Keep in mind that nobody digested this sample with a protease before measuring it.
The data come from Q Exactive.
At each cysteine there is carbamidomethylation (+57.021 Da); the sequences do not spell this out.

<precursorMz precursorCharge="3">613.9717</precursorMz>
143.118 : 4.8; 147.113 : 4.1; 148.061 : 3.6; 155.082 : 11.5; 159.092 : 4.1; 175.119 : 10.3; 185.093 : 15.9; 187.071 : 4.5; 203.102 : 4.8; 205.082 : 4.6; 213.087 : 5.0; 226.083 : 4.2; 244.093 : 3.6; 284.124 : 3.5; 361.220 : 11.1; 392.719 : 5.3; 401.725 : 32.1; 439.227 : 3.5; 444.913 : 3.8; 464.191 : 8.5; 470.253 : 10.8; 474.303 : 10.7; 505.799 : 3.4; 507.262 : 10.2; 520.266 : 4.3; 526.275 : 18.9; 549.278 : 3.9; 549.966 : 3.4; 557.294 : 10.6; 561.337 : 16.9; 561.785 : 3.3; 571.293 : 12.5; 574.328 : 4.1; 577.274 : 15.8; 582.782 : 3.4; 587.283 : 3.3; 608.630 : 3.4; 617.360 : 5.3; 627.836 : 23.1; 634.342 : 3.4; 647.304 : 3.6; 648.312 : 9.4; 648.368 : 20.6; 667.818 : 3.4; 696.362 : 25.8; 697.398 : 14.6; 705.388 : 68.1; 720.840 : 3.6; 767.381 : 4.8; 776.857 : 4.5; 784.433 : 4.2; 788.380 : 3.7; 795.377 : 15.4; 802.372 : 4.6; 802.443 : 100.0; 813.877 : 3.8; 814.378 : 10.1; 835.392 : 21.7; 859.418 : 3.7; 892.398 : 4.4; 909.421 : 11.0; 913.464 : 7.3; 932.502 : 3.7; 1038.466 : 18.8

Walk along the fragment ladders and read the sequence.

The precursor's neutral mass is 1838.893 Da, given m/z 613.9717 and charge 3+.

Stepping through the y ions from the C-terminus, beginning from water plus a proton (19.018):
y1 175.119: +156.101 = R
y3 361.220: +186.101 = possibly S + V (order not shown)
y4 474.303: +113.083 = L/I
y5 561.337: +87.034 = S
y6 648.368: +87.031 = S
y7 705.388: +57.020 = G
y8 802.443: +97.055 = P
The last y ion falls 1037.46 short of MH+, which corresponds to a gap, left open

b series, read from the N-terminus, starting from a proton (1.007):
b2 155.082: +154.075 = possibly G + P (order not shown)
b ion 464.191: +309.109 = a gap, left open
b ion 577.274: +113.083 = L/I
b ion 648.312: +71.038 = A
b ion 795.377: +147.065 = F
b ion 909.421: +114.044 = N
b ion 1038.466: +129.045 = E

These singly charged ions give only part of the sequence: (154.075 Da)(309.109 Da)LAFNEPGSSL(186.101 Da)R. Any L could be I.

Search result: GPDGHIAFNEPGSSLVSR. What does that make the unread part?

- GP: calculated 154.074, observed 154.075
- DGH: calculated 309.107, observed 309.109
- VS: calculated 186.100, observed 186.101
Its calculated mass is 1838.891 Da, and the precursor gives 1838.893.

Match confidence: 99%
Matched peaks: 155.082 b2, 175.119 y1, 185.093 internal PD-CO, 213.087 internal PD, 226.083 internal NE-H2O, 244.093 internal NE, 284.124 internal EPG, 361.220 y3, 392.719 y8-H2O++, 401.725 y8++, 464.191 b5, 474.303 y4, 549.278 a6, 561.337 y5, 577.274 b6, 648.312 b7, 648.368 y6, 705.388 y7, 767.381 a8, 784.433 y8-H2O, 795.377 b8, 802.443 y8, 892.398 b9-NH3, 909.421 b9, 1038.466 b10